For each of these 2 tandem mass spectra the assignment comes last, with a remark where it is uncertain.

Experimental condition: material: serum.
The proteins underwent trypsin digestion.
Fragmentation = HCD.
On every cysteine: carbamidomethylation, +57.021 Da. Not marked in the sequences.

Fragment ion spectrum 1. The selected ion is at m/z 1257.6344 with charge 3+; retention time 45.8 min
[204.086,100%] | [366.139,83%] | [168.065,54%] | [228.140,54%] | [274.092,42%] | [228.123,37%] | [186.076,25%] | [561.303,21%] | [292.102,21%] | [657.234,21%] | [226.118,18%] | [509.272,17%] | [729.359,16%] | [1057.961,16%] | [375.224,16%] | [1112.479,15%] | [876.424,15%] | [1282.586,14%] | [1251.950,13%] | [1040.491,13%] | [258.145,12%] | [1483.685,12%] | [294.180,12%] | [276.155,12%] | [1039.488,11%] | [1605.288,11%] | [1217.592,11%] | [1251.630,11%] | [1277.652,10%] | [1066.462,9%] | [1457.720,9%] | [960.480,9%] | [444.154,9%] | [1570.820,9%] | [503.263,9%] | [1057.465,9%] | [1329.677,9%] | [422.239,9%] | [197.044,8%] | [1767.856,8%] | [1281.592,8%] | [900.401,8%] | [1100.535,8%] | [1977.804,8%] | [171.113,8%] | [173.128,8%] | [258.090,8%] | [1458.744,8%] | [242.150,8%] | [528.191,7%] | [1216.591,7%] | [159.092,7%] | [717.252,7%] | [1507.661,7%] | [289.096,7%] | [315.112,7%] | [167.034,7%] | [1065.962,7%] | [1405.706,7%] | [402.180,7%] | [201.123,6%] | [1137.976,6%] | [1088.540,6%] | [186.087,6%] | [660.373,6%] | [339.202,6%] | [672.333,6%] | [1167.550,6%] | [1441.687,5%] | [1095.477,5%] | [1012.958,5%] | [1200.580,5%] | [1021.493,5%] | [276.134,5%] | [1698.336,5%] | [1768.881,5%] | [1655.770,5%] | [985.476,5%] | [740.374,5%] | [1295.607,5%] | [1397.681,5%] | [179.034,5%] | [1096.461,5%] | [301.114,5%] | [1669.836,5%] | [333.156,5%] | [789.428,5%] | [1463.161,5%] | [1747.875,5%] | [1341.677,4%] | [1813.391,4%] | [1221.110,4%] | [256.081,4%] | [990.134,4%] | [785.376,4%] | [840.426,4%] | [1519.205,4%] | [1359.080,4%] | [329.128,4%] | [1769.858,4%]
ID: SLGFCDTTNKGLFQVVSGGMVLQLQQGDQVWVEK selected as M+2
Chance of being right: 0.85
Could also be: none found
Modified residues: only the fixed ones
Annotated peaks:
159.09 imm(W)
173.13 a2
201.12 b2
258.15 b3
276.16 y2
375.22 y3
561.30 y4
660.37 y5
785.38 b14^2
960.48 y8
1088.54 y9
1216.59 y10
1217.59 y10+i
1329.68 y11
1441.69 b13
1457.72 y12
1570.82 y13
1747.88 y31-NH3^2
1767.86 b16

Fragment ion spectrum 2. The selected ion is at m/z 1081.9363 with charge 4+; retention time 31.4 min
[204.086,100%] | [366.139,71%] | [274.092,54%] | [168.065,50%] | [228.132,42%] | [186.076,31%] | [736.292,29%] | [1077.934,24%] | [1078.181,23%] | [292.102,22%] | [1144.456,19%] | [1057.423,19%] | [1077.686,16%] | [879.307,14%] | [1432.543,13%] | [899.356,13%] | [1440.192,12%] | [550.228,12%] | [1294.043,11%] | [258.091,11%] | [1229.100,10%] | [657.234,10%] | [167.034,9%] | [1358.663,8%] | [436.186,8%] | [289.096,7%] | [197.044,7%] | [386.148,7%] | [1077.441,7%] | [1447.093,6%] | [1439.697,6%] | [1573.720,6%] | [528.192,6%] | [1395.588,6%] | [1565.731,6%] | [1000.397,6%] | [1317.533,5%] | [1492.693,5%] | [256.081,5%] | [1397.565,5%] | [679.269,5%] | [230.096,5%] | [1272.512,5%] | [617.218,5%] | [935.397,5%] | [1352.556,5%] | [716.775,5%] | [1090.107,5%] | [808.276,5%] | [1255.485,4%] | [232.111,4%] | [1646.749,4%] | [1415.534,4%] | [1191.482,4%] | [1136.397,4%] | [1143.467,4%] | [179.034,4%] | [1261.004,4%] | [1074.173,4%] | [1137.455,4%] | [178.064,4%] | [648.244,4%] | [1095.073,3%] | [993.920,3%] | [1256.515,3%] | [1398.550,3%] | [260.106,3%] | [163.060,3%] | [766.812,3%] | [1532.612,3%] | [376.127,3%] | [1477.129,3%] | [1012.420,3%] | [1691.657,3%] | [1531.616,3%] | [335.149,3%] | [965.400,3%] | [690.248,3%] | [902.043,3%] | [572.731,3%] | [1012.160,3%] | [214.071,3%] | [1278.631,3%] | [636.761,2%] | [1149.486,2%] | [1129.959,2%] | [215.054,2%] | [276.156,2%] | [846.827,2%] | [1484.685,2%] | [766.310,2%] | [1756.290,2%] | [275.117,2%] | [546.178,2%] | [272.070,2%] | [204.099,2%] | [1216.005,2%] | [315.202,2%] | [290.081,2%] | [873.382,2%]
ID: FDPCQCAPCPNN(deam)GRPTLSGTECLCVCQSGTYGENCEK
Chance of being right: 0.80
Could also be: FDPCQCAPCPN(deam)NGRPTLSGTECLCVCQSGTYGENCEK (0.15)
The fragments leave the site open.
Annotated peaks for the first candidate:
276.16 y2
376.13 int(CQS)
386.15 int(PCQ)
436.19 y3
546.18 int(PCQC)
550.23 y4
572.73 y10^2
617.22 int(PCQCA)
636.76 y11^2
648.24 b5
679.27 y5
716.78 y12^2
736.29 y6
766.31 y13^2
766.81 y13^2+i
808.28 b6
879.31 b7
899.36 y7
993.92 b17^2
1000.40 y8
1057.42 y9
1077.44 prec-H2O^4
1077.69 prec-NH3^4
1077.93 prec-NH3^4+i
1078.18 prec-NH3^4+2i
1136.40 b9
1144.46 y10
1149.49 y30^3
1255.49 y11-NH3
1261.00 b22^2
1272.51 y11
1317.53 b23^2
1397.57 b24^2
1432.54 y12
1447.09 b25^2
1531.62 y13
1532.61 y13+i
1691.66 y14